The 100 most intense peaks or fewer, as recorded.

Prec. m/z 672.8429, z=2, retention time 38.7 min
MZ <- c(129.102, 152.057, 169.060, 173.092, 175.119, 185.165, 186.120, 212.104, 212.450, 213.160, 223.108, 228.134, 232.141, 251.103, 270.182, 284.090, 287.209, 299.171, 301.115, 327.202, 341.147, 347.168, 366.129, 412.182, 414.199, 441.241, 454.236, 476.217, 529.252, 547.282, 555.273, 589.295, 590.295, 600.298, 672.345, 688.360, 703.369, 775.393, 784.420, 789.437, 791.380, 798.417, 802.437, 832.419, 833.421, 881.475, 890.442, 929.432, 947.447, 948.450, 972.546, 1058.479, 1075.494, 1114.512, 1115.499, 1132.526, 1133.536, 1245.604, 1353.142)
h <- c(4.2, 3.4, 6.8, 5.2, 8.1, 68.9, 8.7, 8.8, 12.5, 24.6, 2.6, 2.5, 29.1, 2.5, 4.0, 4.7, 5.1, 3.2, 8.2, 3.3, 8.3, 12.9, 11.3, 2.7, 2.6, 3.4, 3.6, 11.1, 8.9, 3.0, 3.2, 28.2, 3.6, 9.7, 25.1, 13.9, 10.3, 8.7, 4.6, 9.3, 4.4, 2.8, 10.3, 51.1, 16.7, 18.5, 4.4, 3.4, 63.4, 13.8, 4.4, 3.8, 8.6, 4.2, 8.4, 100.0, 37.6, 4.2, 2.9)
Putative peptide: VLGQDGSVLEN[Deamidated]GR
Estimated probability: 99%
Elemental formula: C55H93N17O22
Mass error: +2.3 ppm
Bonds covered: 11 of 12
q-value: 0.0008
Protein match: Large ribosomal subunit assembly factor BipA (bipA, Q578Z6)
Taxon: Brucella abortus
Order not shown by the fragments: L9-E10
Identified fragments:
175.119	y_1
232.141	y_2
347.168	y_3
589.295	y_5
688.360	y_6
775.393	y_7
832.419	y_8
947.447	y_9
1075.494	y_10
1132.526	y_11
1245.604	y_12
213.160	b_2
270.182	b_3
929.432	y_9-H2O
1058.479	y_10-NH3
529.252	y_10-H2O²⁺
1114.512	y_11-H2O
1115.499	y_11-NH3
185.165	a_2
299.171	LGQ internal
301.115	GQD internal
414.199	LGQD internal
590.295	y_5 isotope
833.421	y_8 isotope
948.450	y_9 isotope
1133.536	y_11 isotope

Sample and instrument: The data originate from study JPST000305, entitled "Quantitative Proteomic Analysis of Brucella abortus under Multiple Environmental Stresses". The sample was obtained from Brucella abortus. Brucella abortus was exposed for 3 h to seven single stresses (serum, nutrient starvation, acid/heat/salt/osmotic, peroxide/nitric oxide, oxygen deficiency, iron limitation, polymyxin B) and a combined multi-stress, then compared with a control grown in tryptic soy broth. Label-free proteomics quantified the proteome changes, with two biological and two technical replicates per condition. The sample was digested using trypsin. Recorded on Q Exactive.